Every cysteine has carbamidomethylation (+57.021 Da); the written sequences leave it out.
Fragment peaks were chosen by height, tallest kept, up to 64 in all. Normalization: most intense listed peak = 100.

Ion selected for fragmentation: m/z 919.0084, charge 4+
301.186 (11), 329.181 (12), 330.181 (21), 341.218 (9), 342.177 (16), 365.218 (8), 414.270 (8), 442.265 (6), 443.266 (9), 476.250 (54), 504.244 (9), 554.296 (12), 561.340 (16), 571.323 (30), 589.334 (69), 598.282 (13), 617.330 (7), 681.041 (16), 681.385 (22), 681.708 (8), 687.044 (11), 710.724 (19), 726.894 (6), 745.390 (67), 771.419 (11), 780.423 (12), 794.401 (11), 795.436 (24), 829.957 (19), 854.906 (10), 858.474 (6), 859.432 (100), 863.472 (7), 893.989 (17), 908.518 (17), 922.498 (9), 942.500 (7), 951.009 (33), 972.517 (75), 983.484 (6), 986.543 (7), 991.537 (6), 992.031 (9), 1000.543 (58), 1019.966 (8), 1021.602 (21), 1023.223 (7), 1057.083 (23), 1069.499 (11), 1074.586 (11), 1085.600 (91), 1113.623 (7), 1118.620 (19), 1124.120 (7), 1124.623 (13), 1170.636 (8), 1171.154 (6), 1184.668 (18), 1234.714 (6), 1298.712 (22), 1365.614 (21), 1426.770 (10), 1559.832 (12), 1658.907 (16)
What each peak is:
ion	m/z
y3 +GPK	301.186
y4 +I	414.270
y7 +PSM[Oxidation]	745.390
y8 +N	859.432
y9 +I	972.517
y10 +L	1085.600
y11 +V	1184.668
y12 +N	1298.712
y13 +Q	1426.770
b4	476.250
b5 +I	589.334
b21^2	1074.586
b22^2 +V	1124.120
y9-64	908.518
y10-64	1021.602
y12-64	1234.714
b3-18	330.181
b5-18	571.323
b15-18^2	795.436
b17-17^2	893.989
a5	561.340
internal TVQ	329.181
internal VQI	341.218
internal VQN	342.177
internal PVPA	365.218
internal TVQI	442.265
internal PPSQST	598.282
b22^2+i	1124.623
Proposed peptide: FTVQIPPSQSTPVKPVPATTAVQNVLINPSM[Oxidation]IGPK
Estimated confidence: 90%
Calculated mass: 3671.9961 Da
Intensity explained: 62%
Cleavages seen: 12 of 34
Order taken from the database: F1-Q4, P6-A21, P29-M31, G33-K35

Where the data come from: Source species: Homo sapiens. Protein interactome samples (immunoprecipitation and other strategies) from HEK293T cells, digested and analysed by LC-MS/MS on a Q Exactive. Sample conditions: strain: HEK293T; material: cells. Protein cleavage by trypsin. Fragmentation method: HCD.